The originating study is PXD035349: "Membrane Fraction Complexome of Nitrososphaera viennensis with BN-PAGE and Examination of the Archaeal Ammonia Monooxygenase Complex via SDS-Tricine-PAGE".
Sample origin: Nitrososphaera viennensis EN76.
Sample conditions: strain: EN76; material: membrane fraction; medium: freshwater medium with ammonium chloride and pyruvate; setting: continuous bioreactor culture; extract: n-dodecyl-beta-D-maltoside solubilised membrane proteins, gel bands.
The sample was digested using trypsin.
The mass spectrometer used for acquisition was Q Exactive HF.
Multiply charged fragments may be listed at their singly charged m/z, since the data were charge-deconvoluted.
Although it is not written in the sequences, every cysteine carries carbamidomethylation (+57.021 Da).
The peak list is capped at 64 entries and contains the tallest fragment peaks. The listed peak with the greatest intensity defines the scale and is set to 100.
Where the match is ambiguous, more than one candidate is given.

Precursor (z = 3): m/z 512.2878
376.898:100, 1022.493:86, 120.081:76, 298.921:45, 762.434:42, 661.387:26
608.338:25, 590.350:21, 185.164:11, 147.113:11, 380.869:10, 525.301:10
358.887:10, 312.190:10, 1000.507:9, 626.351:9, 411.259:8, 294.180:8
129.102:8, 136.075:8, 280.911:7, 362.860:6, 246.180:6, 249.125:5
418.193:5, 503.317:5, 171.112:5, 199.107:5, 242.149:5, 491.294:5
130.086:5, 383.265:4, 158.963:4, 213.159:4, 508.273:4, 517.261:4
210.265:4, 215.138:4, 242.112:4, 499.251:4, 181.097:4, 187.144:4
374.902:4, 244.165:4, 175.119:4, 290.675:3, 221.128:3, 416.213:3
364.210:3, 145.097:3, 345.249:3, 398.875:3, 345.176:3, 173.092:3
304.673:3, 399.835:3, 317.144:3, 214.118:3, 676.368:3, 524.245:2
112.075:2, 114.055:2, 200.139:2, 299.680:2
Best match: PTLVNTFTASSAVVK
ID confidence: very strong, 99%
Mods: none
Calculated monoisotopic mass: 1533.8403 Da
Precursor mass error: +0.9 ppm
Bond coverage: 12 of 14
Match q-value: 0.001
From protein: Uncharacterized protein (NVIE_016740, A0A060HS03)
Protein positions: 221-235
Species: Nitrososphaera viennensis
Termini: one end was not made by the enzyme
Peak labels: imm F (120.081); y8 (762.434); y7 (661.387); b6-18 (608.338); y6 (590.350); LV-28 internal (185.164); y1 (147.113); b5 (525.301); b3 (312.190); b6 (626.351); b4 (411.259); b3-18 (294.180); y1-18 (129.102); y2 (246.180); TF internal (249.125); y5 (503.317); a2 (171.112); b2 (199.107); y1-17 (130.086); a4 (383.265); LV internal (213.159); b5-17 (508.273); TL internal (215.138); b2-18 (181.097); TL-28 internal (187.144); TF-28 internal (221.128); TA-28 internal (145.097); y3 (345.249); SSAV internal (345.176); TA internal (173.092); ASSA internal (317.144); VN internal (214.118)